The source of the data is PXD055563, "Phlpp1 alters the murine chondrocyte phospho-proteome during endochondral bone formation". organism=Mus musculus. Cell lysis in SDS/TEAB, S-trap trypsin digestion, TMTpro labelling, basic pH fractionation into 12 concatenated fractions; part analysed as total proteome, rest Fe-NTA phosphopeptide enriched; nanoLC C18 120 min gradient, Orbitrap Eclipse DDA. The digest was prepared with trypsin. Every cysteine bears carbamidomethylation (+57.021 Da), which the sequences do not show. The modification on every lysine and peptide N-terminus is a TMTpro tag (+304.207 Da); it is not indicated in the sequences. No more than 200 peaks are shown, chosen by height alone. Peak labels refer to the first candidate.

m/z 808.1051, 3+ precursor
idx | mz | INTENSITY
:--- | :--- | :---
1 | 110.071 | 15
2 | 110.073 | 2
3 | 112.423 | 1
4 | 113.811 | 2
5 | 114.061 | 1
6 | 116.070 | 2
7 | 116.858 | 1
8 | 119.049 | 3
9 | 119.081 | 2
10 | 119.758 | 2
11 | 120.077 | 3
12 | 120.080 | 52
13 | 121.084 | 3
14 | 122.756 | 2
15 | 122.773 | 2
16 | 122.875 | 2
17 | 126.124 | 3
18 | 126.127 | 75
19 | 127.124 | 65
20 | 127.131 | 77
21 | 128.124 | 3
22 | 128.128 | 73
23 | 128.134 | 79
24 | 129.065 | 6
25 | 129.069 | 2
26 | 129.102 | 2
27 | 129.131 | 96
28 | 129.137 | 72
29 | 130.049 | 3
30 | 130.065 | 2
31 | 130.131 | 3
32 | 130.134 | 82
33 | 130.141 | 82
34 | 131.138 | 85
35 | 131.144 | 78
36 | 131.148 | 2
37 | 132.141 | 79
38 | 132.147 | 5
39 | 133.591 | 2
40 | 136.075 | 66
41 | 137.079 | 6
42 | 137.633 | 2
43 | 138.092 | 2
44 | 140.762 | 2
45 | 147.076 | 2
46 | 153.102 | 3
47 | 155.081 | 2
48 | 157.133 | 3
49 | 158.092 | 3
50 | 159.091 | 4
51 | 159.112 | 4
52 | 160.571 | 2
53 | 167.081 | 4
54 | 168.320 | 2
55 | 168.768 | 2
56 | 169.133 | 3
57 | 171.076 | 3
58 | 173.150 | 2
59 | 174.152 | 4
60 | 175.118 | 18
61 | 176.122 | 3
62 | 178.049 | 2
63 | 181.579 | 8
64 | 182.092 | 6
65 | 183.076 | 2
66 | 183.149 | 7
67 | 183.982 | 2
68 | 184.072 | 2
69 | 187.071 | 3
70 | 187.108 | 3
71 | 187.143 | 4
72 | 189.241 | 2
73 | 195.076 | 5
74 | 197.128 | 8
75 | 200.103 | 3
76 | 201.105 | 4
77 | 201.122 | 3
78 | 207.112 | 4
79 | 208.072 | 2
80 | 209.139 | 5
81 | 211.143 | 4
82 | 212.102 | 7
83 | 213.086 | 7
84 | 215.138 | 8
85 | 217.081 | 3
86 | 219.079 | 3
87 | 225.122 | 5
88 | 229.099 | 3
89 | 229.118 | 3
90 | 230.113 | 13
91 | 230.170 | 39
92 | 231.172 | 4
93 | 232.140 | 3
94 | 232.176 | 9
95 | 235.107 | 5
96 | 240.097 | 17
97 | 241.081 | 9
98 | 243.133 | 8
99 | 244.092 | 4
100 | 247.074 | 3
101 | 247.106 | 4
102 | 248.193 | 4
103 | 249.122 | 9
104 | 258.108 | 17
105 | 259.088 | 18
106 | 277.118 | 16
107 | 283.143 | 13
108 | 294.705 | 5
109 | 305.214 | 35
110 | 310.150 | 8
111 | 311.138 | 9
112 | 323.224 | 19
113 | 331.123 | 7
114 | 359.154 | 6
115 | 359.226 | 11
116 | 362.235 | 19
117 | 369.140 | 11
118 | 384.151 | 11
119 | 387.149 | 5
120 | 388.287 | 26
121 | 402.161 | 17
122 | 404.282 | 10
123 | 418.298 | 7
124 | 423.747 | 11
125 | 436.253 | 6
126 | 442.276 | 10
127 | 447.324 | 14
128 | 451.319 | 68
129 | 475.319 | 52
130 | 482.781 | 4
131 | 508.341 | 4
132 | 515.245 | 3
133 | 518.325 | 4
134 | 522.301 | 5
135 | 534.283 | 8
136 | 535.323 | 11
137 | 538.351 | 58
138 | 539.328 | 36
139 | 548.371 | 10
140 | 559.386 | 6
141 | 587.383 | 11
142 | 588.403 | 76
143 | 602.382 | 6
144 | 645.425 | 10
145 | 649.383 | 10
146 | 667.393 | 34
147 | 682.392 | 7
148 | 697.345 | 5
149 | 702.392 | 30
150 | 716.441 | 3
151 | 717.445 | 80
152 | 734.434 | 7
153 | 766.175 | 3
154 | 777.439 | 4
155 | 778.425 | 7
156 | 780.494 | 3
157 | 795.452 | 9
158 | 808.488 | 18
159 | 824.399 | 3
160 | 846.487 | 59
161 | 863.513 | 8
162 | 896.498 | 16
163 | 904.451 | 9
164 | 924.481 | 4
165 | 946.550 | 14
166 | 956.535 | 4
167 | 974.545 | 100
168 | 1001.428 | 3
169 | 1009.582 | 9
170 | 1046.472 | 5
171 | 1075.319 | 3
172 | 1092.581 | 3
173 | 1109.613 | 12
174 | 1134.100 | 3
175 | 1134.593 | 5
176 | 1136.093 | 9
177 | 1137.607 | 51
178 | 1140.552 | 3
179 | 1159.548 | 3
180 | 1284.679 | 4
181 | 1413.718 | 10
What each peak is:
- Imm-F, 120.080
- Imm-F 13C, 121.084
- reporter, 126.124
- reporter, 126.127
- reporter, 127.124
- reporter, 127.131
- reporter, 128.124
- reporter, 128.128
- reporter, 128.134
- reporter, 129.131
- reporter, 129.137
- reporter, 130.131
- reporter, 130.134
- reporter, 130.141
- reporter, 131.138
- reporter, 131.144
- reporter, 131.148
- reporter, 132.141
- reporter, 132.147
- Imm-Y, 136.075
- Imm-Y 13C, 137.079
- int(LT-CO), 187.143
- int(LT-H2O), 197.128
- int(TQ-H2O), 212.102
- int(LT), 215.138
- int(ES), 217.081
- int(LE-H2O), 225.122
- int(TQ), 230.113
- int(EQ-H2O), 240.097
- int(LE), 243.133
- int(FE-CO), 249.122
- int(EQ), 258.108
- int(FE), 277.118
- int(YF-CO), 283.143
- whole tag, 305.214
- int(YF), 311.138
- int(TQE), 359.154
- b1, 362.235
- int(EEQ-H2O), 369.140
- int(EEQ), 387.149
- a2, 447.324
- y1, 451.319
- b2, 475.319
- y2, 538.351
- b3, 588.403
- y3-H2O, 649.383
- y3, 667.393
- b4, 717.445
- y4-H2O, 777.439
- y4-NH3, 778.425
- y4, 795.452
- b5, 846.487
- y5, 896.498
- a6, 946.550
- b6-H2O, 956.535
- b6, 974.545
- y6, 1009.582
- a7, 1109.613
- b7, 1137.607
- b8, 1284.679
- b9, 1413.718
ID: GILEEQYFELTQESK
Confidence: confident
Alternative assignments: none found
Modified residues: only the fixed ones; Mass error: +0.4 ppm; Intensity explained: 74%; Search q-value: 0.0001; Protein: Rho-associated protein kinase 1 (Rock1, P70335); Residues the ladder does not order: none